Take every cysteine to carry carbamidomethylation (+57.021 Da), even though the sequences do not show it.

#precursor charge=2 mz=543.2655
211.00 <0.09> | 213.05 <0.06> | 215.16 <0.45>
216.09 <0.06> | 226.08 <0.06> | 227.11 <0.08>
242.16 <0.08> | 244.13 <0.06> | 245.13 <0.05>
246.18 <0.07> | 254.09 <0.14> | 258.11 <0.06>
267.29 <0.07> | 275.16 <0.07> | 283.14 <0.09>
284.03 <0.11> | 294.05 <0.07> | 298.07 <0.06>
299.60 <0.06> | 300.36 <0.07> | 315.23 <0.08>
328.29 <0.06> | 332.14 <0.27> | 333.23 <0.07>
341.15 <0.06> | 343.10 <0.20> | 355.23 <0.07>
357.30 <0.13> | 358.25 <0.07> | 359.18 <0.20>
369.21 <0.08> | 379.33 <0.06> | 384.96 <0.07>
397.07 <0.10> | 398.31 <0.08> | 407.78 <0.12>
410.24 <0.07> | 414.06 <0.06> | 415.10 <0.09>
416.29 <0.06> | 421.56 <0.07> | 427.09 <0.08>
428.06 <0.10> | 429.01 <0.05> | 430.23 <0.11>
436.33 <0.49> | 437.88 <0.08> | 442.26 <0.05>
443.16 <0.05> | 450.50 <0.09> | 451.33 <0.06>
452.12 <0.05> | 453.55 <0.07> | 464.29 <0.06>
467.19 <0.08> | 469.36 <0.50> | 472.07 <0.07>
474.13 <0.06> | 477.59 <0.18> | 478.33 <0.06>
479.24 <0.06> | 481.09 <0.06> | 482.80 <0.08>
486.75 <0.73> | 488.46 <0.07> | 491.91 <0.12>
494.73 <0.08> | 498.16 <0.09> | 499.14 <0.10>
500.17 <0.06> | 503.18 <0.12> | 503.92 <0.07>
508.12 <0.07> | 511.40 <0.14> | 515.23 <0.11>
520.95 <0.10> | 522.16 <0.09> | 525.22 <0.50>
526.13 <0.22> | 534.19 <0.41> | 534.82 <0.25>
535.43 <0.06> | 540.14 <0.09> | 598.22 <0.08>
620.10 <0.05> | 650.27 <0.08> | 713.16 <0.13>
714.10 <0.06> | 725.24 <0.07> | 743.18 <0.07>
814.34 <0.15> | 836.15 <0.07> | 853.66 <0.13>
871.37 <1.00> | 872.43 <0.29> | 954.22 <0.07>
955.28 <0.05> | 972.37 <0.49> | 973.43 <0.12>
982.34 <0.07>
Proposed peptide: LTGTDEHGQK
Match confidence: 99%
Other candidates: none
Theoretical neutral mass: 1084.5149 Da
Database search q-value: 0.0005
Species: Bacillus subtilis
Cleavage: one end was not made by the enzyme
Residues whose order the peaks leave open: Q9-K10
Fragment matches:
215.16	b2
244.13	a3
254.09	b3-H2O
258.11	y2-NH3
275.16	y2
332.14	y3
355.23	b4-H2O
357.30	y6 2+
407.78	y7 2+
436.33	y8 2+
469.36	y4
486.75	y9 2+
534.19	parent-H2O 2+
598.22	y5
713.16	y6
714.10	y6 13C
814.34	y7
871.37	y8
872.43	y8 13C
972.37	y9
973.43	y9 13C

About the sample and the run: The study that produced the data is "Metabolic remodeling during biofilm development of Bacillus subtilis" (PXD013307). This sample is of Bacillus subtilis subsp. subtilis NCIB 3610 = ATCC 6051 = DSM 10 origin. The sample: strain: NCIB 3610; material: pellicle biofilm cells; time: 32 h. Protease: trypsin. Fragmentation was carried out by HCD. Expect fragment mass errors of up to 0.5 m/z.